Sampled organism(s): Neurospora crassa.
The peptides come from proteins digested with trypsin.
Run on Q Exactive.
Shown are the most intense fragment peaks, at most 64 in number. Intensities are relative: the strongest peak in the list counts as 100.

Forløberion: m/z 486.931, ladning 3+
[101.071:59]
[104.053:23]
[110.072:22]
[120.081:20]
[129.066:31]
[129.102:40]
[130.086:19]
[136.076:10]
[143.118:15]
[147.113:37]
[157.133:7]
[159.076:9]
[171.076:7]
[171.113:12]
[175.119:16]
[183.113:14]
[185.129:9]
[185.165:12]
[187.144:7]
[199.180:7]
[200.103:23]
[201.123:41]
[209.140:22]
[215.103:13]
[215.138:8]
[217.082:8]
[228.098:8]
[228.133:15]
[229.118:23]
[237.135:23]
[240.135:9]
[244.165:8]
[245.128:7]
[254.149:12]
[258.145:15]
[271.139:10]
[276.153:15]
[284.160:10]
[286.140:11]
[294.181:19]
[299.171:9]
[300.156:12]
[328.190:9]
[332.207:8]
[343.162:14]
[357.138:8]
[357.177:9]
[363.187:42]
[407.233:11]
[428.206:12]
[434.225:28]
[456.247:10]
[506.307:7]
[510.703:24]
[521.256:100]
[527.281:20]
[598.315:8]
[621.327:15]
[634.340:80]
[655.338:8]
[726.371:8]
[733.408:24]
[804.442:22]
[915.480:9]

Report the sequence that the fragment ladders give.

From precursor m/z 486.931 and charge 3+, the neutral mass comes to 1457.771 Da.

y-ion ladder, read starting at the C-terminus, from H2O plus a proton (19.018):
y1 147.113: +128.095 = K
y2 276.153: +129.040 = E
y3 363.187: +87.034 = S
y4 434.225: +71.038 = A
y5 521.256: +87.031 = S
y6 634.340: +113.084 = L/I
y7 733.408: +99.068 = V
y8 804.442: +71.034 = A
Going from the last y ion to the whole peptide (MH+): 654.34 = residues not identified by this step

Beginning at a proton (1.007), read the b ions from the N-terminus:
b? 129.066: +128.059 = a gap, perhaps Q, or A + G
b? 228.133: +99.067 = V
b? 343.162: +115.029 = D
b? 456.247: +113.085 = L/I
b? 527.281: +71.034 = A
b? 655.338: +128.057 = Q
b? 726.371: +71.033 = A

Partial sequence: [gap 128.059]VDLAQAVLSASEK. Any L could be I.

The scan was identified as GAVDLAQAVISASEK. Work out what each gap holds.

128.059 Da is GA, whose residues add up to 128.059.
The whole peptide comes to 1457.773 Da, against 1457.771 measured.

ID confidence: 99%
Interpreted peaks:
ion	m/z
y5	521.256
y6	634.340
a2	101.071
y3	363.187
int. IS	201.123
y1-H2O	129.102
y1	147.113
b2	129.066
y4	434.225
y7	733.408
int. DL	229.118
int. AQ	200.103
y8	804.442
b6	527.281
y1-NH3	130.086
int. AV-CO	143.118
y2-H2O	258.145
b3	228.133
y2	276.153
int. IS-H2O	183.113
b4	343.162
int. VD	215.103
int. AV	171.113
int. DLA	300.156
int. AVD	286.140
int. AQA	271.139
b5	456.247
int. LA	185.129
y9-NH3	915.480
int. SA	159.076
int. QAV	299.171
int. SE	217.082
b8	726.371
b7	655.338
int. LA-CO	157.133